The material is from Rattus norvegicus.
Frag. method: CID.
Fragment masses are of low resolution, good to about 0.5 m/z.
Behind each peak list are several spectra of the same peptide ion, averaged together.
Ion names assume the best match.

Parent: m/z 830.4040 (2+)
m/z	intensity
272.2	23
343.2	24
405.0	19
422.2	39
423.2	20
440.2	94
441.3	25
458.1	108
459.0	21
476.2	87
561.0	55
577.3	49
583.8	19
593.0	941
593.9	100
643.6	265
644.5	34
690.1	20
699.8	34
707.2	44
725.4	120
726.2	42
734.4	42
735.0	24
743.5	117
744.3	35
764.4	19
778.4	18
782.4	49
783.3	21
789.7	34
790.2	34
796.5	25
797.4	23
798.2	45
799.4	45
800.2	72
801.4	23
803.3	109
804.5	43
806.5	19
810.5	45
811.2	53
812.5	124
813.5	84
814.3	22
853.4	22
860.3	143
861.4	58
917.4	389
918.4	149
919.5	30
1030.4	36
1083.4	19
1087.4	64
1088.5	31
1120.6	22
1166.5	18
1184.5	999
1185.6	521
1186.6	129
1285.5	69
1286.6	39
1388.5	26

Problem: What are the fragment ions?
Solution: 272.2 = y2, 343.2 = y3, 458.1 = b5-H2O, 459.0 = b5-H2O+i, 476.2 = b5, 577.3 = y5, 593.0 = y12^2, 643.6 = y13^2, 699.8 = y14^2, 725.4 = b8-H2O, 743.5 = y15^2 or b8, 782.4 = b9-H2O, 783.3 = b9-H2O+i, 800.2 = b9, 803.3 = y7, 860.3 = y8, 861.4 = y8+i, 917.4 = y9, 918.4 = y9+i, 1030.4 = y10, 1083.4 = b12, 1087.4 = y11, 1088.5 = y11+i, 1166.5 = y12-H2O, 1184.5 = y12, 1185.6 = y12+i, 1285.5 = y13, 1286.6 = y13+i, 1388.5 = b15

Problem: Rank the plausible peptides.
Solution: SSSLTPGLGGPESM[Oxidation]APR
Probability correct: 0.99

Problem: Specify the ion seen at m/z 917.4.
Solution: That's y9 at m/z 917.4, in other words the last 9 residues (GGPESMAPR), charge 1+.